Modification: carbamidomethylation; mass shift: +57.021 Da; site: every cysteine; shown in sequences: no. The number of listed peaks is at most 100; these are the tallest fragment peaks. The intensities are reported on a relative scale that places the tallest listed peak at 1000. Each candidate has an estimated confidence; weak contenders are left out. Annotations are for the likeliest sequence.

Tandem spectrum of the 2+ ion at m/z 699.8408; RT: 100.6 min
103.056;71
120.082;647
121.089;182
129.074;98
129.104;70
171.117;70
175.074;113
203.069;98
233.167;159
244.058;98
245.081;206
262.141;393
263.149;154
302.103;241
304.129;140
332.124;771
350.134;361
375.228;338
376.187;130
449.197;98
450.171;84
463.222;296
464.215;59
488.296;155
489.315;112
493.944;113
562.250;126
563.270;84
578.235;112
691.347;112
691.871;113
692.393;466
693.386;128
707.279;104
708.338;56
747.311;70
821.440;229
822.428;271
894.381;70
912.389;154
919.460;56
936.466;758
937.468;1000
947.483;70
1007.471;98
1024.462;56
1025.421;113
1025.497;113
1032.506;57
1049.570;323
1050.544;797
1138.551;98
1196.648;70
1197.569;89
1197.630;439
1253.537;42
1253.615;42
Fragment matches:
- 262.14: y2 +DK
- 375.23: y3 +L
- 692.39: y6 +GFI
- 821.44: y7 +E
- 936.47: y8 +D
- 1049.57: y9 +L
- 203.07: b2 +DS
- 350.13: b3 +F
- 463.22: b4 +L
- 578.24: b5 +D
- 707.28: b6 +E
- 1024.46: b9 +GFI
- 1032.51: y9-NH3
- 332.12: b3-H2O
- 175.07: a2
- 376.19: int(FLD)
- 120.08: immonium F
Assignment: DSFLDEGFILDK
Reliability: highly likely, 95%
Mods: none
Theoretical neutral mass: 1397.6715 Da
Precursor error: -3.2 ppm
Explained intensity: 45%
Bonds covered: 7 of 11
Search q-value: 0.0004

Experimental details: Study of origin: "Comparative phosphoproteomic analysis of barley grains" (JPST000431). The sample: organism: Hordeum vulgare; material: seed embryo; extract: phosphopeptide enrichment (HAMMOC). Proteins were digested with trypsin. Analysis was carried out on TripleTOF 5600.